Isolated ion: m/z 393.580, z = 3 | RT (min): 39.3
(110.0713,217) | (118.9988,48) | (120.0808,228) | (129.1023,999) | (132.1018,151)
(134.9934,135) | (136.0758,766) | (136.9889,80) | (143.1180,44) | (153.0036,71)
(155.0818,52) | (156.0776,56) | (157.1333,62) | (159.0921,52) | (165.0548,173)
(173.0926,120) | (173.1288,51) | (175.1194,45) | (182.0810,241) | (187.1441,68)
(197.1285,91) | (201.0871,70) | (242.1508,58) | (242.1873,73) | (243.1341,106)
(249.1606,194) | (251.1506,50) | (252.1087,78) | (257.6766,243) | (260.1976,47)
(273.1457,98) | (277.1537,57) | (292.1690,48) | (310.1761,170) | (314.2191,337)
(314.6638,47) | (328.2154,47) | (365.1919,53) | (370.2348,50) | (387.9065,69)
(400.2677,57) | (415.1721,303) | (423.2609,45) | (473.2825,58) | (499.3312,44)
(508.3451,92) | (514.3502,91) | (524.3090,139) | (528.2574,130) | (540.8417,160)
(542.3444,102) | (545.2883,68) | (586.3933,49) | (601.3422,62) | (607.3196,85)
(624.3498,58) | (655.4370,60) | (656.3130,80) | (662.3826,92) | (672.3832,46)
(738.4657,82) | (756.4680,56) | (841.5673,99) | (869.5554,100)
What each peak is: 182.0810 -> y1 +Y; 310.1761 -> y2 +K; 423.2609 -> y3 +L; 524.3090 -> y4 +T; 542.3444 -> b5; 328.2154 -> b6^2 +L; 756.4680 -> b7 +T; 869.5554 -> b8 +L; 499.3312 -> b9^2 +K; 738.4657 -> b7-H2O; 514.3502 -> a5; 841.5673 -> a8; 387.9065 -> prec-NH3^3; 136.0758 -> immonium Y
Peptide candidates: {"SKRGILTLKY": "near certain"}
Mods: none
Formula: C54H95N15O14
Theoretical neutral mass: 1177.7183 Da
Explained intensity: 26%

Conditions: The study covers Escherichia coli and Homo sapiens. Experimental condition: strain: A549; material: cells. Measurement was carried out with no protease digestion. The measurements used Orbitrap Exploris 480 as the mass spectrometer and HCD for fragmentation.